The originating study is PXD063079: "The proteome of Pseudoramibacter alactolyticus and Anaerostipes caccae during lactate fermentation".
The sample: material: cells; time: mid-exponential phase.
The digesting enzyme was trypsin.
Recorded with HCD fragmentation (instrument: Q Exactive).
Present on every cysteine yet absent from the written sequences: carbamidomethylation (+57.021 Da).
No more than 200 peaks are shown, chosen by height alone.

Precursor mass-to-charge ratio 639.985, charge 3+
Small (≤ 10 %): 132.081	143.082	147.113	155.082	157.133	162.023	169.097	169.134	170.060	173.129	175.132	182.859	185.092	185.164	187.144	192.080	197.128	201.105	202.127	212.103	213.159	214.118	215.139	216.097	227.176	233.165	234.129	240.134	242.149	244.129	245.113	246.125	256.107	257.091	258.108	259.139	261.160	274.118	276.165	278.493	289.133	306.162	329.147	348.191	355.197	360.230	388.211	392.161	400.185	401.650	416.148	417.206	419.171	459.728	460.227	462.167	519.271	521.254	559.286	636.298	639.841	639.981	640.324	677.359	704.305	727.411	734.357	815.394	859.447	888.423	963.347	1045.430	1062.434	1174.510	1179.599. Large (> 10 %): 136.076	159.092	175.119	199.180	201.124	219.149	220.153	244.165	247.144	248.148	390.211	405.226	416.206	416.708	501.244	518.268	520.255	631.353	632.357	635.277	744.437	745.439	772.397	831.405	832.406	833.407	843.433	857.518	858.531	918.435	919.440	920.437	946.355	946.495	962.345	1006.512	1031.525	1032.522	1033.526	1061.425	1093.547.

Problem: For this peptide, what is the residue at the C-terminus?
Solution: The residue is arginine (R).

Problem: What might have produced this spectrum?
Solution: AAADAM[+15.9949]QDGDVILLQNTR
Match confidence: secure

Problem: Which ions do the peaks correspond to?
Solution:
- 175.119: y1
- 276.165: y2
- 390.211: y3
- 518.268: y4
- 631.353: y5
- 744.437: y6
- 857.518: y7
- 888.423: y16++
- 143.082: b2
- 214.118: b3
- 329.147: b4
- 400.185: b5
- 962.345: b10
- 1061.425: b11
- 1174.510: b12
- 259.139: y2-NH3
- 501.244: y4-NH3
- 727.411: y6-NH3
- 677.359: y12-H2O++
- 639.981: parent+++
- 258.108: int AAD
- 462.167: int DAM[+15.9949]Q
- 519.271: y4 iso1
- 632.357: y5 iso1
- 745.439: y6 iso1
- 963.347: b10 iso1
- 1062.434: b11 iso1
Probably mixed in: VFISPVDDVMR/2 at m/z 639.33, with b2 247.144, y2 306.162, b3 360.230, y3 405.226, y4 520.255, y7 831.405, y8 918.435, y9 1031.525